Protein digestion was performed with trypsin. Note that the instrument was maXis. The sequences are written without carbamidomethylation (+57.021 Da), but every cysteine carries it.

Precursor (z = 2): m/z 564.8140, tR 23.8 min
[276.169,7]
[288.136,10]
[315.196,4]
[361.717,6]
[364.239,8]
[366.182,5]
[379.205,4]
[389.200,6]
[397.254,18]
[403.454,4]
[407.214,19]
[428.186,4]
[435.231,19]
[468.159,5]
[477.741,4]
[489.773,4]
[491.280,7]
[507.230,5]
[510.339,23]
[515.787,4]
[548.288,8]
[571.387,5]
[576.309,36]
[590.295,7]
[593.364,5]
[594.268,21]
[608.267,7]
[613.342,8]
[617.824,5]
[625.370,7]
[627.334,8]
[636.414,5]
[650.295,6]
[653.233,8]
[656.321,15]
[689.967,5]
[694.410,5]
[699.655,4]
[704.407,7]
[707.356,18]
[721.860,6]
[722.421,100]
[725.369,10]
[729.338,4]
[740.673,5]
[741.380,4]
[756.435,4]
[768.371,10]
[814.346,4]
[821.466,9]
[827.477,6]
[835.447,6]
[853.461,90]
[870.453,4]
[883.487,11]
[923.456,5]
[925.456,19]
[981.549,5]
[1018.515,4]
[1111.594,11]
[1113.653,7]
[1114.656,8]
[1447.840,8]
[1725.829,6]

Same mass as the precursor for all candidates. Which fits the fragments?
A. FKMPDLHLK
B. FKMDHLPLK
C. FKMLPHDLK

Answer: A
The matched b and y ions number 10 for A, 7 for B and 7 for C.

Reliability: very strong
Ions assigned:
397.254  y(3)
510.339  y(4)
625.370  y(5)
722.421  y(6)
361.717  y(6)(2+)
853.461  y(7)
981.549  y(8)
491.280  y(8)(2+)
276.169  b(2)
407.214  b(3)
704.407  y(6)-H2O
835.447  y(7)-H2O
389.200  b(3)-H2O